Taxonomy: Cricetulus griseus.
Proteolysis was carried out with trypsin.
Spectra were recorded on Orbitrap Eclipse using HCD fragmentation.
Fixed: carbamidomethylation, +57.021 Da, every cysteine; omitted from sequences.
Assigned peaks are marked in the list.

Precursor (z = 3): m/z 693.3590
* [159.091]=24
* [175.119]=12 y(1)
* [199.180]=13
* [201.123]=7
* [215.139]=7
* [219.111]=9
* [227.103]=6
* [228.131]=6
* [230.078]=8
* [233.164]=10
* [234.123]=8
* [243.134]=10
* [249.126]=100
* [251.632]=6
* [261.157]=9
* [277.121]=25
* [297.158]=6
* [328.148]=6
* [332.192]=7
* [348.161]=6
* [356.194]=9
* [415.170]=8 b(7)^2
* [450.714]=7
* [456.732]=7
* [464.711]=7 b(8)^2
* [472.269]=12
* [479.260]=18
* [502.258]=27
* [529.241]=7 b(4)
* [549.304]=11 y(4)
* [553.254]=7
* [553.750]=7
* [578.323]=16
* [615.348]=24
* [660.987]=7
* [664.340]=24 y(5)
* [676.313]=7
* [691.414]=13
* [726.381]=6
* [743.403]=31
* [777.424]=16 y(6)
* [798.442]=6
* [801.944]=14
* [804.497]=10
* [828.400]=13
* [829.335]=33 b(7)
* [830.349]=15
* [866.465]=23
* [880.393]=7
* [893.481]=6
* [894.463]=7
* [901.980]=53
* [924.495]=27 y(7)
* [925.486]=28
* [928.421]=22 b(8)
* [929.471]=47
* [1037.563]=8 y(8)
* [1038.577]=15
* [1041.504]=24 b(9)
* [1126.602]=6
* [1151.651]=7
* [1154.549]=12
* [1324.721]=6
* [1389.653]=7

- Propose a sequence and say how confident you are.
  RDQEGQDVLLFIDNIFR
Estimated probability: 99%

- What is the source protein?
  ATP synthase subunit beta (I79_013474, G3HRN0), residues 299 to 315; number of other genes with the same peptide: 1.